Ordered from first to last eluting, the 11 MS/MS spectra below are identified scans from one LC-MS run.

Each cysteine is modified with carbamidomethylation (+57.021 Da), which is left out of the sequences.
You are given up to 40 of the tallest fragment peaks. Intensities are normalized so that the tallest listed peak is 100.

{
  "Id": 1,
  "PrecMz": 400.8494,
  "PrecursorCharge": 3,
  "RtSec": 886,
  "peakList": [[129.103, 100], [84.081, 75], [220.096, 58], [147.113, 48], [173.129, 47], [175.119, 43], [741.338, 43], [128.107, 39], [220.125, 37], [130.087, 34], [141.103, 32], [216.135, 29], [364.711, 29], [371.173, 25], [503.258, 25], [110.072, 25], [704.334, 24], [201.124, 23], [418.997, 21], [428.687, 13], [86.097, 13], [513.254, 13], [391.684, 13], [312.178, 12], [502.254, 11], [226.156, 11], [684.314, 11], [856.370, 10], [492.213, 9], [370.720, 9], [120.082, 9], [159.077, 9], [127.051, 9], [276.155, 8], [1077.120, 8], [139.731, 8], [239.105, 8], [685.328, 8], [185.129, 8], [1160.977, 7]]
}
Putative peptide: VTGSDGGNSNHR
Confidence: 99%
Molecular formula: C45H73N19O20 | Bonds covered: 7 of 11 | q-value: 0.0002 | Order taken from the database: V1-T2, G3-S4, G7-N8, S9-N10
Matched peaks: y(1) = 175.119 | y(2) = 312.178 | y(4) = 513.254 | y(6) = 684.314 | y(7) = 741.338 | y(7)^2 = 371.173 | y(8) = 856.370 | y(8)^2 = 428.687 | b(2) = 201.124 | a(2) = 173.129 | imm. H = 110.072

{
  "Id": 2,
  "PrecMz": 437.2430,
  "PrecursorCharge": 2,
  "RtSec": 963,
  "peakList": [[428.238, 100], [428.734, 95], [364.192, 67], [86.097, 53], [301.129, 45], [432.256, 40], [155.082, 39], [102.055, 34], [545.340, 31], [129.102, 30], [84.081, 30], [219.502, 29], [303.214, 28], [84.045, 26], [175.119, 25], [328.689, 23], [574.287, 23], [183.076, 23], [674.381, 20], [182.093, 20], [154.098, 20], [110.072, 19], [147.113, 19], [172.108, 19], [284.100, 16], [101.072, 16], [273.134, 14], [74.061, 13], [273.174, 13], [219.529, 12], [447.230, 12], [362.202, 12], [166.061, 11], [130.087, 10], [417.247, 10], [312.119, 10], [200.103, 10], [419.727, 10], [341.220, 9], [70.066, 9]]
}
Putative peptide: QAEIERK
Confidence: 95%
Molecular formula: C36H64N12O13 | Bonds covered: 5 of 6 | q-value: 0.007 | Order taken from the database: Q1-A2
Matched peaks: y(1) = 147.113 | y(2) = 303.214 | y(3) = 432.256 | y(4) = 545.340 | y(4)^2 = 273.174 | y(5) = 674.381 | b(2) = 200.103 | b(6)^2 = 364.192 | y(1)-H2O = 129.102 | y(1)-NH3 = 130.087 | y(5)-H2O^2 = 328.689 | b(2)-H2O = 182.093 | b(2)-NH3 = 183.076 | b(3)-NH3 = 312.119 | a(1) = 101.072 | a(2) = 172.108 | parent-H2O^2 = 428.238 | parent-NH3^2 = 428.734 | imm. E-H2O = 84.045 | imm. K-NH3 = 84.081 | imm. L/I = 86.097 | imm. E = 102.055

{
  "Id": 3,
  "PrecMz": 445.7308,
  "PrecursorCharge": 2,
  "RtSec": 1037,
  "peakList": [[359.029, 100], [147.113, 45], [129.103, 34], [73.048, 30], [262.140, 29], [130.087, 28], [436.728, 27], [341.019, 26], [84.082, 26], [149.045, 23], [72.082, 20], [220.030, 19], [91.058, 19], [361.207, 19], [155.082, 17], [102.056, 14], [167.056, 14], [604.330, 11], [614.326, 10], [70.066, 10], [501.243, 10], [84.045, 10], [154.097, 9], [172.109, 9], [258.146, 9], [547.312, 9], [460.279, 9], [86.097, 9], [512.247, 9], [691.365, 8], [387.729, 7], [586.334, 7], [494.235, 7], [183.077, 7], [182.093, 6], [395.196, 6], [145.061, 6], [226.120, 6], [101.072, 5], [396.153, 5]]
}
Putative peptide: QASGSVVDK
Confidence: 99%
Molecular formula: C36H63N11O15 | Bonds covered: 7 of 8 | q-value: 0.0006 | Taxon: Drosophila melanogaster | Order taken from the database: Q1-A2
Matched peaks: y(1) = 147.113 | y(2) = 262.140 | y(3) = 361.207 | y(4) = 460.279 | y(5) = 547.312 | y(6) = 604.330 | y(7) = 691.365 | y(1)-H2O = 129.103 | y(1)-NH3 = 130.087 | b(2)-H2O = 182.093 | b(2)-NH3 = 183.077 | b(6)-H2O = 512.247 | a(1) = 101.072 | a(2) = 172.109 | parent-H2O^2 = 436.728 | imm. V = 72.082 | imm. Q-NH3 = 84.045 | imm. K-NH3 = 84.082

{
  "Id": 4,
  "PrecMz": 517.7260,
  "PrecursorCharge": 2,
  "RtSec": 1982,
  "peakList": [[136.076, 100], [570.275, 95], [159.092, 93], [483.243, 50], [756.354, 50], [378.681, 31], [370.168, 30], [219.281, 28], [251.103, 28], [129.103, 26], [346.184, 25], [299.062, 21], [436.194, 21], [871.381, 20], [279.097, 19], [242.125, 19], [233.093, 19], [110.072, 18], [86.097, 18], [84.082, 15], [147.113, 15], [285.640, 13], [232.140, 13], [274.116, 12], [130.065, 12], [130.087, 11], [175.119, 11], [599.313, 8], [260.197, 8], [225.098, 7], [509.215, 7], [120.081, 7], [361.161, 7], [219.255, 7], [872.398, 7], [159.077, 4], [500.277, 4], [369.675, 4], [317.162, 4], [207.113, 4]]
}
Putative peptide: YDWSHNGR
Confidence: 99%
Molecular formula: C45H59N15O14 | Bonds covered: 7 of 7 | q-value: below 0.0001 | Taxon: Drosophila melanogaster | Order taken from the database: none
Matched peaks: y(1) = 175.119 | y(2) = 232.140 | y(3) = 346.184 | y(4) = 483.243 | y(4)^2 = 242.125 | y(5) = 570.275 | y(5)^2 = 285.640 | y(6) = 756.354 | y(6)^2 = 378.681 | y(7) = 871.381 | y(7)^2 = 436.194 | b(2) = 279.097 | y(6)-H2O^2 = 369.675 | y(6)-NH3^2 = 370.168 | a(2) = 251.103 | parent-NH3^2 = 509.215 | internal SH = 225.098 | internal WS = 274.116 | imm. H = 110.072 | imm. Y = 136.076 | imm. W = 159.092

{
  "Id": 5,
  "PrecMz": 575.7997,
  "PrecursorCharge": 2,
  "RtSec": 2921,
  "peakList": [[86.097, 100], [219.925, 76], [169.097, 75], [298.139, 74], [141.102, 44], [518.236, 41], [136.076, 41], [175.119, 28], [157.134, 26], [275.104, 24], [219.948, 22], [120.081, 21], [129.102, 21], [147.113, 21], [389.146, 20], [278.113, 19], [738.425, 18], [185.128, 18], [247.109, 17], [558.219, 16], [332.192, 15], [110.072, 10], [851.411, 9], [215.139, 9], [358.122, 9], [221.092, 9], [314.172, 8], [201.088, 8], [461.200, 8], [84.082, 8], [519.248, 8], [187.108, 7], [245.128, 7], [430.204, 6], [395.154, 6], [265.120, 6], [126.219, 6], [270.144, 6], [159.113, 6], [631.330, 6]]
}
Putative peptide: VSIGYLPCNK
Confidence: 99%
Molecular formula: C51H83N13O15S | Bonds covered: 5 of 9 | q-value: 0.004 | Order taken from the database: V1-S2, G4-Y5, P7-N9
Matched peaks: y(1) = 147.113 | y(4) = 518.236 | y(5) = 631.330 | y(7) = 851.411 | b(2) = 187.108 | y(1)-H2O = 129.102 | b(2)-H2O = 169.097 | a(2) = 159.113 | imm. K-NH3 = 84.082 | imm. L/I = 86.097 | imm. Y = 136.076

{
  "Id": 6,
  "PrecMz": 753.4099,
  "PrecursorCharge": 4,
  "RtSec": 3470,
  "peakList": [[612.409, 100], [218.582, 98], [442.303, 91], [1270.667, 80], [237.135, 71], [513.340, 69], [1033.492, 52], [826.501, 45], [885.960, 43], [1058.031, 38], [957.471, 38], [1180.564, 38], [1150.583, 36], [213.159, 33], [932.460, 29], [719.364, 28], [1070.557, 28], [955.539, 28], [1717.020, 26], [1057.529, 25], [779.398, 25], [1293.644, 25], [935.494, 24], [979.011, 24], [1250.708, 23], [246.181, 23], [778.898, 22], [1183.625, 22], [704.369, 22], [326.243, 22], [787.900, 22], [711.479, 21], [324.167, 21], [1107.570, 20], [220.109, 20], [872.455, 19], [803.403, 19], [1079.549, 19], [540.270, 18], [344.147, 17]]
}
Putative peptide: SVPTAVSHQSLTQVHSTPVVEDVVAPVVK
Confidence: 90%
Molecular formula: C133H220N36O43 | Bonds covered: 10 of 28 | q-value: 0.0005 | Taxon: Drosophila melanogaster | Order taken from the database: S1-H8, Q9-L11, T12-V19, P26-V27, V28-K29
Matched peaks: y(2) = 246.181 | y(4) = 442.303 | y(5) = 513.340 | y(6) = 612.409 | y(7) = 711.479 | y(8) = 826.501 | y(9) = 955.539 | b(8) = 779.398 | b(11) = 1107.570 | b(19)^2 = 979.011 | b(22)^2 = 1150.583 | internal VSH = 324.167 | internal VED = 344.147 | internal PVVED = 540.270

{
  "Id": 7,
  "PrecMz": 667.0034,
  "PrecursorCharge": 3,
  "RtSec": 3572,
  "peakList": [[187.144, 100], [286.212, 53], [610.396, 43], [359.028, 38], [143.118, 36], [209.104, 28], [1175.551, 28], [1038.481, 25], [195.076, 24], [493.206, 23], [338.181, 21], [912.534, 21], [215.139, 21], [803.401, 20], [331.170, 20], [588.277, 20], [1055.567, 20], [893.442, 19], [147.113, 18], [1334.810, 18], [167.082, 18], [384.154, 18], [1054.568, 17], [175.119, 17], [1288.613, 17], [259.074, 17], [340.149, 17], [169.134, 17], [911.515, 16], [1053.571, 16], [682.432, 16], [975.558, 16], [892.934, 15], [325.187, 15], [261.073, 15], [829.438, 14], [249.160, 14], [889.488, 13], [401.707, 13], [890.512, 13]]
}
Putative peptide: TLGYYILHNQDTLEYR
Confidence: 90%
Molecular formula: C91H135N23O28 | Bonds covered: 6 of 15 | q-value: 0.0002 | Taxon: Drosophila melanogaster | Order taken from the database: T1-L2, G3-I6, N9-E14
Matched peaks: y(1) = 175.119 | y(2) = 338.181 | y(8) = 1038.481 | y(9) = 1175.551 | y(9)^2 = 588.277 | y(10) = 1288.613 | y(14)^2 = 892.934 | b(2) = 215.139 | a(2) = 187.144 | internal GYY = 384.154 | y(14)^2+i = 893.442

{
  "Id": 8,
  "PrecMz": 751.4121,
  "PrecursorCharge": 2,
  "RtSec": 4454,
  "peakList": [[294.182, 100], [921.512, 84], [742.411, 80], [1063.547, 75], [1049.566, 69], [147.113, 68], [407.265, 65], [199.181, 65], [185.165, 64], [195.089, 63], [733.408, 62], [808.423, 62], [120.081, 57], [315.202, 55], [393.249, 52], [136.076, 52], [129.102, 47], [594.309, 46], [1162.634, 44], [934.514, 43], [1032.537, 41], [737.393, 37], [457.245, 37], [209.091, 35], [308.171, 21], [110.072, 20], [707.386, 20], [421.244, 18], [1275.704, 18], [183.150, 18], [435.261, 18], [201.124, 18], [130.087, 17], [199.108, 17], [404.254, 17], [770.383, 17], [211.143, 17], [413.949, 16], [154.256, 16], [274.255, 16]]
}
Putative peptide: EPLVENILHYFK
Confidence: 90%
Molecular formula: C72H108N16O19 | Bonds covered: 9 of 11 | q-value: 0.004 | Taxon: Drosophila melanogaster | Order taken from the database: E1-P2, N6-I7
Matched peaks: y(1) = 147.113 | y(2) = 294.182 | y(3) = 457.245 | y(4) = 594.309 | y(5) = 707.386 | y(7) = 934.514 | y(8) = 1063.547 | y(9) = 1162.634 | y(10) = 1275.704 | y(1)-H2O = 129.102 | y(1)-NH3 = 130.087 | b(2)-H2O = 209.091 | b(4)-H2O = 421.244 | a(2) = 199.108 | parent-H2O^2 = 742.411 | internal PL-CO = 183.150 | internal PL = 211.143 | imm. H = 110.072 | imm. F = 120.081 | imm. Y = 136.076
Probably mixed in: EPLIQIAMTTLGSK, 2+, precursor 751.42. Ions: y(4) = 404.254 | y(8) = 808.423 | y(9) = 921.512 | y(10) = 1049.566

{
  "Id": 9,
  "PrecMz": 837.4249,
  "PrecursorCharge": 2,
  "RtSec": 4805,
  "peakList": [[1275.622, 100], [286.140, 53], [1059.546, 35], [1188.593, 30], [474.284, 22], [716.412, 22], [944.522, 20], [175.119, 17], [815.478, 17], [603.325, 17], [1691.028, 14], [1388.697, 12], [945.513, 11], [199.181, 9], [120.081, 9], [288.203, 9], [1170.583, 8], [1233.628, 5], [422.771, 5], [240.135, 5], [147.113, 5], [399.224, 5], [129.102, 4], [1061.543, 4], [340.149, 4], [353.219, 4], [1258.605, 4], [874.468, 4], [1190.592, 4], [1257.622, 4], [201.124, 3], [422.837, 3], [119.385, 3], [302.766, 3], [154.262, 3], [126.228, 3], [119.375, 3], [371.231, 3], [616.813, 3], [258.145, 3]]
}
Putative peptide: GDLLSEDEVLEWLR
Confidence: 99%
Molecular formula: C74H116N18O26 | Bonds covered: 11 of 13 | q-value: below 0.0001 | Taxon: Drosophila melanogaster | Order taken from the database: G1-L3
Matched peaks: y(1) = 175.119 | y(2) = 288.203 | y(3) = 474.284 | y(4) = 603.325 | y(5) = 716.412 | y(6) = 815.478 | y(7) = 944.522 | y(8) = 1059.546 | y(9) = 1188.593 | y(10) = 1275.622 | y(11) = 1388.697 | b(3) = 286.140 | b(4) = 399.224 | y(9)-H2O = 1170.583 | y(10)-H2O = 1257.622 | y(10)-NH3 = 1258.605 | a(3) = 258.145 | a(4) = 371.231 | internal LS = 201.124

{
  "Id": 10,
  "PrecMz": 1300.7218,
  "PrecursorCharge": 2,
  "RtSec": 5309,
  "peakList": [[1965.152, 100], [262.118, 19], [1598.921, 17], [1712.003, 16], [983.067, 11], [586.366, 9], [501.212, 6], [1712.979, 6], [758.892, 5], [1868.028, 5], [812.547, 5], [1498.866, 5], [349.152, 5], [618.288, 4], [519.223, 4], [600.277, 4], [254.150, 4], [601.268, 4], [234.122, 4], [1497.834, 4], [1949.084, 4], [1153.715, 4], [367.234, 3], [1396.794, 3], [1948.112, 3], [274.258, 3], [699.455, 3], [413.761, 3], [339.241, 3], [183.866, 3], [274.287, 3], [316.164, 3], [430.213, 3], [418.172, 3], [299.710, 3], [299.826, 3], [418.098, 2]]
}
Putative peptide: NFSSTVPGVITTQDELVLLALINR
Confidence: 90%
Molecular formula: C116H194N30O37 | Bonds covered: 11 of 23 | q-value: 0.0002 | Taxon: Drosophila melanogaster | Order taken from the database: N1-F2, S4-V6, P7-V9, Q13-D14, E15-V17, A20-R24
Matched peaks: y(5) = 586.366 | y(6) = 699.455 | y(7) = 812.547 | y(10) = 1153.715 | y(12) = 1396.794 | y(13) = 1497.834 | y(14) = 1598.921 | y(15) = 1712.003 | y(18) = 1965.152 | y(18)^2 = 983.067 | b(2) = 262.118 | b(3) = 349.152 | y(18)-NH3 = 1948.112 | b(4)-H2O = 418.172 | b(5)-H2O = 519.223 | b(6)-H2O = 618.288 | a(2) = 234.122 | internal VPG = 254.150 | internal PGVI = 367.234

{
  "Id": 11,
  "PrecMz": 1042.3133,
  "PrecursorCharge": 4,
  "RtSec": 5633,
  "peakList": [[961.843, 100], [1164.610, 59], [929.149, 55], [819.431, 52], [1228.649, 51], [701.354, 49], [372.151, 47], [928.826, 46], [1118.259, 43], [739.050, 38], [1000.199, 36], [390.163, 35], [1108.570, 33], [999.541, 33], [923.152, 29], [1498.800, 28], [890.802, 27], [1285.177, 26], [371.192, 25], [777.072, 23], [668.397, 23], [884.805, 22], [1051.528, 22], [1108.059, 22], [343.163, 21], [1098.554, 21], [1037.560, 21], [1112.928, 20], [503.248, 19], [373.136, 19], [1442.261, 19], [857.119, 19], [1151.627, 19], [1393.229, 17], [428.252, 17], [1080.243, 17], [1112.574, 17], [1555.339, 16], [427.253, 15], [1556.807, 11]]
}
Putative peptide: DARPLGYPLDRPIHNEQELLQLTNVLLQDVVIIQEN
Confidence: 90%
Molecular formula: C185H301N51O58 | Bonds covered: 14 of 35 | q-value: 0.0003 | Taxon: Drosophila melanogaster | Order taken from the database: D1-D10, R11-E18, Q28-D29, V30-I32, Q34-N36
Matched peaks: y(3) = 390.163 | y(4) = 503.248 | b(10) = 1098.554 | b(18)^2 = 1051.528 | b(18)^3 = 701.354 | b(19)^2 = 1108.059 | b(19)^3 = 739.050 | b(20)^2 = 1164.610 | b(21)^2 = 1228.649 | b(21)^3 = 819.431 | b(22)^2 = 1285.177 | b(22)^3 = 857.119 | b(23)^3 = 890.802 | b(24)^3 = 928.826 | b(25)^2 = 1442.261 | b(25)^3 = 961.843 | b(26)^2 = 1498.800 | b(26)^3 = 999.541 | b(27)^2 = 1555.339 | b(29)^3 = 1118.259 | y(3)-H2O = 372.151 | y(3)-NH3 = 373.136 | internal QDV = 343.163 | internal QEL = 371.192 | internal DVVI = 427.253 | internal LTNV = 428.252 | b(19)^2+i = 1108.570

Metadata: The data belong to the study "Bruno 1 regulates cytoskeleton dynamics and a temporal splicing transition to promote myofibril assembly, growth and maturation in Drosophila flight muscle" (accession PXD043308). Taxonomy: Drosophila melanogaster. Digested with trypsin. Measured on Q Exactive HF (HCD).